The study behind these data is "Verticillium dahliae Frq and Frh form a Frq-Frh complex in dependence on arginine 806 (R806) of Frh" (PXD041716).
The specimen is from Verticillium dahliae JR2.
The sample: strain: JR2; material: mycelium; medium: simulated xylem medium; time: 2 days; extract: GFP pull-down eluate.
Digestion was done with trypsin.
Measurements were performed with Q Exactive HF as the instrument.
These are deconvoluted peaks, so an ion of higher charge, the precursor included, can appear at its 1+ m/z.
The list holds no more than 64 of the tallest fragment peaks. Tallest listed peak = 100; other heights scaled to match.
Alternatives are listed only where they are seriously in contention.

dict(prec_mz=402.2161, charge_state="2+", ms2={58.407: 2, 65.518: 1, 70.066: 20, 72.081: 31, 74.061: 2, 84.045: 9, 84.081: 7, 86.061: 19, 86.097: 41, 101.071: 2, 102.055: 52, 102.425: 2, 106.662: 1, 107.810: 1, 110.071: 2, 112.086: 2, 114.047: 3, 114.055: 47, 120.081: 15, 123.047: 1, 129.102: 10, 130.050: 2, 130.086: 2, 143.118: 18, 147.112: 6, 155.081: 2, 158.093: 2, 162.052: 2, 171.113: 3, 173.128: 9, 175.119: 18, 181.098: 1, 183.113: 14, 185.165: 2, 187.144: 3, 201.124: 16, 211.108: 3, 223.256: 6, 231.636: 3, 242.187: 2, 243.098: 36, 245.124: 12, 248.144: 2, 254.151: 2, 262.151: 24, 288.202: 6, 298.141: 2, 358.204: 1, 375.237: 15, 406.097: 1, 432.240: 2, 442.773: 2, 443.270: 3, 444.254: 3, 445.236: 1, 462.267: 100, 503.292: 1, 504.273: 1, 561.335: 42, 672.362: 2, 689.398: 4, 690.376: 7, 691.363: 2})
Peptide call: [+42.0106]-AEVSLSR
Posterior probability: 99%
Not ruled out: n/a
Calculated mass: 802.4185 Da
Error: -1.0 ppm
Precursor neutral mass: 802.418 Da
Order not fixed by the main ion series: none
Marked peaks: 72.081 -> imm(V) | 84.045 -> imm(E-H2O) | 86.061 -> a1 | 86.097 -> imm(L/I) | 102.055 -> imm(E) | 112.086 -> imm(R-NH3) | 114.055 -> b1 | 158.093 -> y1-NH3 | 173.128 -> internal SL-CO | 175.119 -> y1 | 183.113 -> internal SL-H2O | 201.124 -> internal SL | 231.636 -> y4^2 | 243.098 -> b2 | 245.124 -> y2-NH3 | 262.151 -> y2 | 358.204 -> y3-NH3 | 375.237 -> y3 | 444.254 -> y4-H2O | 445.236 -> y4-NH3 | 462.267 -> y4 | 561.335 -> y5 | 672.362 -> y6-H2O | 690.376 -> y6